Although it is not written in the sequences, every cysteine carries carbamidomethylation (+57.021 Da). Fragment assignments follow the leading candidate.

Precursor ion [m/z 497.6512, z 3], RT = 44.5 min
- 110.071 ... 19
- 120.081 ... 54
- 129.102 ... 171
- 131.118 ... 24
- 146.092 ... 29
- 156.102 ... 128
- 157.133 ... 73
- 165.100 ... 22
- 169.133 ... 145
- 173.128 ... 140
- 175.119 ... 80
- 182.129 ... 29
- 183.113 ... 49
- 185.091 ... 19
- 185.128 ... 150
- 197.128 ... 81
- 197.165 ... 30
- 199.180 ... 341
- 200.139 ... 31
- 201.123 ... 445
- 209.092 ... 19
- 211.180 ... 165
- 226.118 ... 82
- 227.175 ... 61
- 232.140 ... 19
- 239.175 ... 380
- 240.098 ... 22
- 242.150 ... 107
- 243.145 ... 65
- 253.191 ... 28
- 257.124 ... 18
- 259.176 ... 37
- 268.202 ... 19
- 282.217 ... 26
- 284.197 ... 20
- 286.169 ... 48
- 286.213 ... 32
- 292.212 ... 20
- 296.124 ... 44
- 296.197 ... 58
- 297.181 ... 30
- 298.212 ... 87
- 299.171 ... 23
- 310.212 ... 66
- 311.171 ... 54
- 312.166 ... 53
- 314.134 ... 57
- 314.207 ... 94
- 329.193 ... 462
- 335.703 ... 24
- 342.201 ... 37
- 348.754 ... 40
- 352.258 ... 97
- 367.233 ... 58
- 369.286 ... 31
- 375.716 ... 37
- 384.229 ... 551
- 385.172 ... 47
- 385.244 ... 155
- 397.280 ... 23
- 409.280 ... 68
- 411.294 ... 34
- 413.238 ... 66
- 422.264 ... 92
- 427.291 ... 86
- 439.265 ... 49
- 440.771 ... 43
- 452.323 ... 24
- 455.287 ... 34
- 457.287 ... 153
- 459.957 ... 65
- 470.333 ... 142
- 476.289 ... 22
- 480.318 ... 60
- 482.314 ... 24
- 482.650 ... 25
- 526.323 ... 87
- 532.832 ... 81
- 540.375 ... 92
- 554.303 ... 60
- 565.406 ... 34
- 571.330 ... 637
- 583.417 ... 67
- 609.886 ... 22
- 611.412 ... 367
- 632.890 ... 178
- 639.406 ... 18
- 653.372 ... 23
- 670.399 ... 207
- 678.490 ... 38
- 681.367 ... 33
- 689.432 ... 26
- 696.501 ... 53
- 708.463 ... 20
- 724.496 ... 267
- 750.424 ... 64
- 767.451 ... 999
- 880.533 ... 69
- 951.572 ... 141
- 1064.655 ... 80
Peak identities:
- int LA-CO, 157.133
- y3^2+, 165.100
- int PV-CO, 169.133
- y1, 175.119
- int LA, 185.128
- int PV, 197.128
- a2, 199.180
- b2, 227.175
- y2, 232.140
- int NK, 243.145
- y5^2+, 286.169
- int IK(lac)-CO, 286.213
- int LAI, 298.212
- int IPV, 310.212
- int PVN, 311.171
- y3-NH3, 312.166
- int IK(lac), 314.207
- y3, 329.193
- y6^2+, 335.703
- y7-NH3^2+, 375.716
- y7^2+, 384.229
- int K(lac)LA, 385.244
- b3-H2O, 409.280
- y11^3+, 422.264
- b3, 427.291
- int PVNK, 439.265
- y8^2+, 440.771
- y4, 457.287
- y12^3+, 459.957
- y9^2+, 476.289
- y10^2+, 532.832
- b4, 540.375
- y5-NH3, 554.303
- y5, 571.330
- a5, 583.417
- b5, 611.412
- y11^2+, 632.890
- y6-NH3, 653.372
- y6, 670.399
- y12^2+, 689.432
- a6, 696.501
- b6, 724.496
- y7-NH3, 750.424
- y7, 767.451
- y8, 880.533
- y9, 951.572
- y10, 1064.655
Candidate sequences:
1. IIK(lac)LAIPVNKPGR	75%
Observed mass: 1489.932 Da

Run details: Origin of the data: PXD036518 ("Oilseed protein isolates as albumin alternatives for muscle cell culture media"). Recorded for this sample: organism: Glycine max; material: soybean protein isolate; extract: alkaline extraction, acid precipitation, soluble at pH 7.2, ultrafiltration 3 kDa. The protein sample was treated with trypsin for digestion. The spectra come from Orbitrap Exploris 480, and fragmentation was by HCD.